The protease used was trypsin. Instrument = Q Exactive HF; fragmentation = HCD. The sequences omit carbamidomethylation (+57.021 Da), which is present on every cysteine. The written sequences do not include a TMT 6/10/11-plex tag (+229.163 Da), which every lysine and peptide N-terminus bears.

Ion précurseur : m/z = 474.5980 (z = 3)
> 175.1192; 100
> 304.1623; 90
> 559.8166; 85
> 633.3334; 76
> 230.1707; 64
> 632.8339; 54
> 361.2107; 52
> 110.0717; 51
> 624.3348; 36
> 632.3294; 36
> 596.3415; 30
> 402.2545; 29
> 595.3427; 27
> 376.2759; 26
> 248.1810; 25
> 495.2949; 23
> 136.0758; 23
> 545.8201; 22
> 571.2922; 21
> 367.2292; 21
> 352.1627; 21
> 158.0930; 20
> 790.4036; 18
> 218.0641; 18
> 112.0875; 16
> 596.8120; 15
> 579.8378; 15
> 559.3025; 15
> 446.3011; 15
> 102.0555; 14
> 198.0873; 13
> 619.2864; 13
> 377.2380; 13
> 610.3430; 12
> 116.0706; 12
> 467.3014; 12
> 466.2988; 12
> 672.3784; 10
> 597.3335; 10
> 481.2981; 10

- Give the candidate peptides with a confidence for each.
  SKEWEER
Conf.: 90%

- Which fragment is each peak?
  175.12 → y1 +R
304.16 → y2 +E
619.29 → y4 +WE
402.25 → b3^2+ +SKE
495.29 → b4^2+ +W
559.82 → b5^2+ +E
624.33 → b6^2+ +E
158.09 → y1-NH3
102.06 → Imm-E
112.09 → Imm-R-NH3
230.17 → whole tag

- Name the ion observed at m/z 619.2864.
  m/z 619.2864 is y4: the last 4 residues (WEER), charge 1+.

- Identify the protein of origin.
  Coiled-coil domain containing 9 (Ccdc9, M0RA86), residues 139 to 145.